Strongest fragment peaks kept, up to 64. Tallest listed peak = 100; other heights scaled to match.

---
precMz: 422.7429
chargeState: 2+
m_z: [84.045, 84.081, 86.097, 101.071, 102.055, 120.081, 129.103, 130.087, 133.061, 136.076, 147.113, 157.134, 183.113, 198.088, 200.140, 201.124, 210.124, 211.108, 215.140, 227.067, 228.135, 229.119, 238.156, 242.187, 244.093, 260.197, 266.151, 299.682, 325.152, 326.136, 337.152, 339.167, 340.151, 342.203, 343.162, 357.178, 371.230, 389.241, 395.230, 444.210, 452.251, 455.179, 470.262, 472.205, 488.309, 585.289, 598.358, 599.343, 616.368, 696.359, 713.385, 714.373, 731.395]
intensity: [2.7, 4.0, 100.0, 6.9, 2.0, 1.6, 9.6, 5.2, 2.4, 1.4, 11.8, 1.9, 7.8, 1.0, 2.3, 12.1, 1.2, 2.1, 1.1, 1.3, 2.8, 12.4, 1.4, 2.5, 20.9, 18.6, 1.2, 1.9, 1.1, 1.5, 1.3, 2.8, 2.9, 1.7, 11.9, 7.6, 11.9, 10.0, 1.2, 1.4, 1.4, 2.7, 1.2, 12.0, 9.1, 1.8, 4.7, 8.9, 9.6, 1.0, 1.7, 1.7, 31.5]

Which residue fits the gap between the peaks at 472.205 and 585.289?
Gap: 113.084 | Match: leucine or isoleucine (L/I) | Residue mass: 113.084

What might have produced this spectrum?
IN[Deamidated]QDIIK (confidence 99%)

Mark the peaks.
86.097 [L/I immonium], 731.395 [y6], 244.093 [N[Deamidated]Q internal], 260.197 [y2], 229.119 [b2], 201.124 [a2], 472.205 [b4], 147.113 [y1], 616.368 [y5], 129.103 [y1-H2O], 488.309 [y4], 599.343 [y5-NH3], 357.178 [b3], 101.071 [Q immonium], 130.087 [y1-NH3], 598.358 [y5-H2O], 84.081 [K-NH3 immonium], 340.151 [b3-NH3], 339.167 [b3-H2O], 84.045 [Q-NH3 immonium], 455.179 [b4-NH3], 242.187 [y2-H2O], 211.108 [b2-H2O], 299.682 [y5-H2O++], 585.289 [b5], 342.203 [DII internal], 714.373 [y6-NH3], 713.385 [y6-H2O], 444.210 [a4], 470.262 [QDII internal]

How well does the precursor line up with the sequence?
Error +1.3 ppm vs. calculated m/z 422.7424.

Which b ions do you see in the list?
b2, b3, b4 and b5.

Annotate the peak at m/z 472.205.
That's b4 at m/z 472.205, in other words the first 4 residues (INQD), charge 1+.